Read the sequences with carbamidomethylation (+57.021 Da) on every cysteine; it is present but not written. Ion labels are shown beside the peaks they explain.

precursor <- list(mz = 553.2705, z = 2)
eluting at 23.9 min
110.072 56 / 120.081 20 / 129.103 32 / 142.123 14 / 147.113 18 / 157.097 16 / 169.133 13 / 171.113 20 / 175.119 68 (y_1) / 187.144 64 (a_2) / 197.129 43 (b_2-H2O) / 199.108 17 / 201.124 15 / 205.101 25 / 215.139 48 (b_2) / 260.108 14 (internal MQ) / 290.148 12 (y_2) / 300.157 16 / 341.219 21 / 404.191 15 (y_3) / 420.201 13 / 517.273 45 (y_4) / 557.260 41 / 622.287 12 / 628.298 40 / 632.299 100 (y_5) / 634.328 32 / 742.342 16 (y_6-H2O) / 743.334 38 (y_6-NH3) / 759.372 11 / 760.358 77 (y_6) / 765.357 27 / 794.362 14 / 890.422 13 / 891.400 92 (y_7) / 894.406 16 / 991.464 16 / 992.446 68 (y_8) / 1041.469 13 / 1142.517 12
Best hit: LTMQN(deam)LNDR
Estimated probability: 50%
Also possible: ITMQN(deam)LNDR (50%)
Leucine and isoleucine cannot be told apart here.
Measured neutral mass: 1104.526 Da

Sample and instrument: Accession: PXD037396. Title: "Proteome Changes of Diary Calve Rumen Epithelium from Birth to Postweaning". Sample species: Bos taurus. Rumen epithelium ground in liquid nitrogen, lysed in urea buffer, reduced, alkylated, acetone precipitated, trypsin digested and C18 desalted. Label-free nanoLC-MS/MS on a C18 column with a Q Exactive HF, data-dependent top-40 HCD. Sample details: strain: Holstein; material: rumen epithelium. The proteins were cleaved with trypsin. Instrument and fragmentation method: Q Exactive HF, HCD.